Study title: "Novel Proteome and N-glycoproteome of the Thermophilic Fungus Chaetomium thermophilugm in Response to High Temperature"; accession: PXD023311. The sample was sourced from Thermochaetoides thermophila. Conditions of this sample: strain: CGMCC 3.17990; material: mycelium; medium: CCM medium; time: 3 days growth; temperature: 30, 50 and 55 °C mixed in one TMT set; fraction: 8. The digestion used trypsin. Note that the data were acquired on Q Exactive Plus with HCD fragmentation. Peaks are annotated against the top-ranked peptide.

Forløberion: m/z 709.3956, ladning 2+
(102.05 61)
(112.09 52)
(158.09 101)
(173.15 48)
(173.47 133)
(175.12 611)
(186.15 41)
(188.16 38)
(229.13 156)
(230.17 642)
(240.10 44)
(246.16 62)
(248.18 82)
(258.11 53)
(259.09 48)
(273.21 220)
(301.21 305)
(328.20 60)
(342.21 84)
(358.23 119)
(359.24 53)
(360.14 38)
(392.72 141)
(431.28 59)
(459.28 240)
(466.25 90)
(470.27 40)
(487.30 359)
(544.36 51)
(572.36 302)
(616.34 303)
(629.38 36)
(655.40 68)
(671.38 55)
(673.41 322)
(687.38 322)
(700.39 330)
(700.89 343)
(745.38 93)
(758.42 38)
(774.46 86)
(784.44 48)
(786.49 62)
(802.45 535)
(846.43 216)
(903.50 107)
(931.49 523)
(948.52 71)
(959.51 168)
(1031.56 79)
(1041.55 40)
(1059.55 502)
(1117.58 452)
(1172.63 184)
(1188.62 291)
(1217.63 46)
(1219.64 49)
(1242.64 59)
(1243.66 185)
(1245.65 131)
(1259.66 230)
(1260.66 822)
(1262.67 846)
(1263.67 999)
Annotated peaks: 230.17 whole tag | 175.12 y1 | 802.45 b6 | 931.49 b7 | 1059.55 b8 | 1117.58 y10 | 487.30 y4 | 700.89 precursor-H2O++ iso1 | 700.39 precursor-H2O++ | 673.41 b5 | 301.21 b1 | 616.34 y5 | 572.36 b4 | 459.28 b3 | 273.21 a1 | 846.43 y7 | 1243.66 b10 | 1172.63 b9 | 959.51 y8 | 229.13 y2-NH3 | 358.23 b2 | 903.50 a7 | 158.09 y1-NH3 | 745.38 y6 | 774.46 a6 | 342.21 y3-NH3 | 1031.56 a8 | 655.40 b5-H2O | 246.16 y2 | 102.05 imm. E | 431.28 a3 | 258.11 internal EQ | 359.24 y3 | 112.09 imm. R-NH3 | 544.36 a4 | 784.44 b6-H2O | 259.09 internal EE | 240.10 internal EQ-H2O | 470.27 y4-NH3 | 1041.55 b8-H2O | 360.14 internal TEE
Shortlist:
1. [+229.1629]-AGTLTEEQLAR (prob. 0.99)
Chemical formula: C57[13C]4H105N16[15N]O21
Residues whose order the peaks leave open: none